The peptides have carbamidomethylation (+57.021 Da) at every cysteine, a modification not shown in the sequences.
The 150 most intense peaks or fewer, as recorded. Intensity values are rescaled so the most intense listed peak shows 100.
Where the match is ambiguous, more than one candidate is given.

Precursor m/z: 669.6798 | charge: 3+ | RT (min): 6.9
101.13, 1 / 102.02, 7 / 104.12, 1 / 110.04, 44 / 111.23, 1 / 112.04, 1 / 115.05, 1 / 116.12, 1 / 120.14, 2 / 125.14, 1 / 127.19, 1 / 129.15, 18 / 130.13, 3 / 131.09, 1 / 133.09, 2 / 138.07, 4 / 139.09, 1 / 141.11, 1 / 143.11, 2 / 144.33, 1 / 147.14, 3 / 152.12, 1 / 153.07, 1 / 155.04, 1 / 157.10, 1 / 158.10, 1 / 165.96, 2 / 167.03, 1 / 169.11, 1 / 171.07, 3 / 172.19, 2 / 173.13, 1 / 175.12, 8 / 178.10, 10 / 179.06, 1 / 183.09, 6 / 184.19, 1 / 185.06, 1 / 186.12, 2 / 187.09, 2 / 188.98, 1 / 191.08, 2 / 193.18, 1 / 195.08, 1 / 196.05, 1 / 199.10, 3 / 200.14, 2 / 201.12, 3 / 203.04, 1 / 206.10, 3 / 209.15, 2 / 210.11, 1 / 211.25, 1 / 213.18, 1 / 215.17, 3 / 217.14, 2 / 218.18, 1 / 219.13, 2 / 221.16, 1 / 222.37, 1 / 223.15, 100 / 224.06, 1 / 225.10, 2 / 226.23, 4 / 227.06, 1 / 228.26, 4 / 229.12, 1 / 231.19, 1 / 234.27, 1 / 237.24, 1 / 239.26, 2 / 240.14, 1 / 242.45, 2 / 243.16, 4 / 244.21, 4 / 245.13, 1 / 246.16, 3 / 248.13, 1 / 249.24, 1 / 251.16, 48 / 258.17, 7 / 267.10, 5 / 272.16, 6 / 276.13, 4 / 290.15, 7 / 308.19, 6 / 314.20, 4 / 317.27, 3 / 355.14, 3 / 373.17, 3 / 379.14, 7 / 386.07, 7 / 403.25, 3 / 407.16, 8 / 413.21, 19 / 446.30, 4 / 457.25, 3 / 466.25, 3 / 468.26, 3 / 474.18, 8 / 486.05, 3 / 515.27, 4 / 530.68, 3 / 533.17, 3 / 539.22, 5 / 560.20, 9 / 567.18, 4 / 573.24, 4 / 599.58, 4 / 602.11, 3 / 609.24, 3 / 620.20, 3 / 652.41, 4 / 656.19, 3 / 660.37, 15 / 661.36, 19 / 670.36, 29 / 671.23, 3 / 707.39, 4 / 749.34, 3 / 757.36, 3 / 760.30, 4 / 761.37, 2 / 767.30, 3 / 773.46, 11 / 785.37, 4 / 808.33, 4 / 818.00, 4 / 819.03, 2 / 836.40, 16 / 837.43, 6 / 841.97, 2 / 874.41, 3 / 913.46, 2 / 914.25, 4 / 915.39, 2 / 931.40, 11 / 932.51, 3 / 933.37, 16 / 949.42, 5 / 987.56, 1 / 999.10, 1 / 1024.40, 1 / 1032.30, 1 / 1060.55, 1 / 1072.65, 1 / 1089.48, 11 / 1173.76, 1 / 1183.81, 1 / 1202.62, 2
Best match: TRTSIDSIDSGVELTTSPK, probability 99%
Chemical formula: C83H143N23O34; Error: +0.4 ppm; Cleavages seen: 5 of 18; Observed mass: 2006.018 Da; Order taken from the database: T1-R2, T3-S4, I5-S10, G11-L14, T15-P18
Interpreted peaks: 147.14 y(1) | 533.17 y(5) | 466.25 y(9)++ | 258.17 b(2) | 446.30 b(4) | 129.15 y(1)-H2O | 515.27 y(5)-H2O | 931.40 y(9) or b(18)++

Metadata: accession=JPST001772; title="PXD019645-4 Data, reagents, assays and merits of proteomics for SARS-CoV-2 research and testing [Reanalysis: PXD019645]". The peptides result from digestion with trypsin. Acquired on Orbitrap Fusion Lumos. Expect fragment mass errors of up to 0.5 m/z.